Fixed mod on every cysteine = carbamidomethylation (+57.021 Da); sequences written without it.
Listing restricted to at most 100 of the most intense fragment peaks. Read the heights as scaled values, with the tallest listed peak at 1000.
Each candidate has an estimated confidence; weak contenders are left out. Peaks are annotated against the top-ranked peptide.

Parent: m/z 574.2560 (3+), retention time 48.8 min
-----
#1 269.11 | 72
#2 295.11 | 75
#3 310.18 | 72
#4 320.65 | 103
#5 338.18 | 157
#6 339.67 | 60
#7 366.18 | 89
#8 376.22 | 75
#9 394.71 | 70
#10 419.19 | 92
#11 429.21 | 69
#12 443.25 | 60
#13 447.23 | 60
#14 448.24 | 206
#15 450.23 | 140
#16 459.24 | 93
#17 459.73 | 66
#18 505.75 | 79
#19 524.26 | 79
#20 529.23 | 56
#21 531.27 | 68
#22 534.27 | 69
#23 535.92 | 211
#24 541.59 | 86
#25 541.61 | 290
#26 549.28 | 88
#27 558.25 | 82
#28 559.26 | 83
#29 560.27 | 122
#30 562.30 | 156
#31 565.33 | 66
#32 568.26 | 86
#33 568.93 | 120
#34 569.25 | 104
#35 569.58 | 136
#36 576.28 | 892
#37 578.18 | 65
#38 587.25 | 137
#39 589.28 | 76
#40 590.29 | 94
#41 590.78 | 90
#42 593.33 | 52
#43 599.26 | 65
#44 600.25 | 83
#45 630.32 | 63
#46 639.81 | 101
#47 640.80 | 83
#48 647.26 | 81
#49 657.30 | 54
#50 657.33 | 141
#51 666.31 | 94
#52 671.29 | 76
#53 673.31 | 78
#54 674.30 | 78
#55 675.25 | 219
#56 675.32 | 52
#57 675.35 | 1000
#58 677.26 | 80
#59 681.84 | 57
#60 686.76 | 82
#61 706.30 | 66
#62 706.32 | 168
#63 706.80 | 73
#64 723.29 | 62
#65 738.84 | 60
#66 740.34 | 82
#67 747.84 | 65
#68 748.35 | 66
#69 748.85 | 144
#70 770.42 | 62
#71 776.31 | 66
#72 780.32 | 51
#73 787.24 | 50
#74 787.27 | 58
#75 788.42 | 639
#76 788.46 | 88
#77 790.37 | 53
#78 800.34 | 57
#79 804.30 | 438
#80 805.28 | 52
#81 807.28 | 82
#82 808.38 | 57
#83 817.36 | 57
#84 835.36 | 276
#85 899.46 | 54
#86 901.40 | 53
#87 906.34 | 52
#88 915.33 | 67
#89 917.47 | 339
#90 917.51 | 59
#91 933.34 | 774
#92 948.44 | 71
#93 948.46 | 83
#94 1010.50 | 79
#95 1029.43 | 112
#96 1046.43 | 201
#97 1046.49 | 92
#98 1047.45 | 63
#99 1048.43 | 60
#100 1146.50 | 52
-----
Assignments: 310.18 (y2), 447.23 (y3), 576.28 (y4), 675.35 (y5), 338.18 (y5++), 788.42 (y6), 394.71 (y6++), 917.47 (y7), 459.24 (y7++), 589.28 (y9++), 639.81 (y10++), 723.29 (y11++), 675.25 (b5), 804.30 (b6), 933.34 (b7), 1046.43 (b8), 706.30 (b11++), 657.33 (y5-H2O), 770.42 (y6-H2O), 899.46 (y7-H2O), 450.23 (y7-H2O++), 747.84 (y12-H3PO4++), 706.32 (b6-H3PO4), 787.27 (b6-NH3), 835.36 (b7-H3PO4), 915.33 (b7-H2O), 948.44 (b8-H3PO4), 524.26 (b9-H3PO4++), 738.84 (b12-H3PO4++), 647.26 (a5), 541.61 (parent-H3PO4+++), 568.26 (parent-H2O+++), 706.80 (b11++ iso1)
Assignment: KFS[Phospho]TMEELVEHYK, probability 75%; alternatively KFST[Phospho]MEELVEHYK, probability 25%
Protein match: SH2/SH3 adapter protein NCK1 (NCK1, P16333) | Location: 345-357 | Observed mass: 1719.746 Da

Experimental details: Source species: Homo sapiens. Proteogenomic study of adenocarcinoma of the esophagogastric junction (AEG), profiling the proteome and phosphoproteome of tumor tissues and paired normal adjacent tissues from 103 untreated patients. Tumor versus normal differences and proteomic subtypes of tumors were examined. The proteins were cleaved with trypsin. These spectra were measured on autoflex.